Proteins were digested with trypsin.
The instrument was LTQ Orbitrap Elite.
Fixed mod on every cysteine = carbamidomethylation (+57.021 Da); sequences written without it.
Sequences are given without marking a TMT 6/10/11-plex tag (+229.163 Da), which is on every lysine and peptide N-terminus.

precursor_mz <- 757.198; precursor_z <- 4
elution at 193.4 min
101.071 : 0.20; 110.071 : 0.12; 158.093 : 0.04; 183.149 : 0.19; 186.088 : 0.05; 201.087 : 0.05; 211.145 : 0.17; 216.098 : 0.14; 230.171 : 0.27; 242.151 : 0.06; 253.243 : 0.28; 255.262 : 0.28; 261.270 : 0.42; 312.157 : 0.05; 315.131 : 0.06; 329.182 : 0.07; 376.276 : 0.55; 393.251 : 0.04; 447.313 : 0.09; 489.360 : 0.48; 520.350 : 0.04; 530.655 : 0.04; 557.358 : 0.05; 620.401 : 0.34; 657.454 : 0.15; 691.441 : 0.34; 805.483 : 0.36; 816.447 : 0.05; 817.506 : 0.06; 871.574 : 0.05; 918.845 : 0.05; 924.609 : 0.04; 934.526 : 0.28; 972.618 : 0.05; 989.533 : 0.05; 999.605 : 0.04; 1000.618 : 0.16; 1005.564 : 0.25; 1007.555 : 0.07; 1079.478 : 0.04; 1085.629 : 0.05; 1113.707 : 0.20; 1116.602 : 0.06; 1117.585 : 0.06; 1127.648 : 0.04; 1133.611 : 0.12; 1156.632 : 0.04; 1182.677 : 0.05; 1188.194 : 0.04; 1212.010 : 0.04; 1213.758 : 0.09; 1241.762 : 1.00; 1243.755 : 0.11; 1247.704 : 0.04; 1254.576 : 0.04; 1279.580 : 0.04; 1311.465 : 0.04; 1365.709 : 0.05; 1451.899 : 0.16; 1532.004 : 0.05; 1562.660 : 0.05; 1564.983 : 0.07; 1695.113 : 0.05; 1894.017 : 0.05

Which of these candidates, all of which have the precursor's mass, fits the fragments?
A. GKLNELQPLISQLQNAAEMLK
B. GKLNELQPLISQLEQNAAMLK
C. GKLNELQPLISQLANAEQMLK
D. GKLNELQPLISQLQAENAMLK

D fits best.

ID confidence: 99%
Labelled peaks: Q immonium 101.071, internal-NA-CO 158.093, internal-PL-CO 183.149, internal-NA 186.088, internal-AE 201.087, internal-PL 211.145, internal-SQ 216.098, cleaved tag 230.171, internal-LQ 242.151, internal-AEN 315.131, internal-ISQ 329.182, y_1 376.276, y_2 489.360, b_6²⁺ 557.358, y_3 620.401, y_4 691.441, y_5 805.483, b_11-H2O²⁺ 817.506, b_4 871.574, y_6 934.526, b_5 1000.618, y_7 1005.564, b_6 1113.707, y_8-NH3 1116.602, y_8 1133.611, y_19-H2O²⁺ 1182.677, b_7 1241.762, b_9 1451.899, b_10 1564.983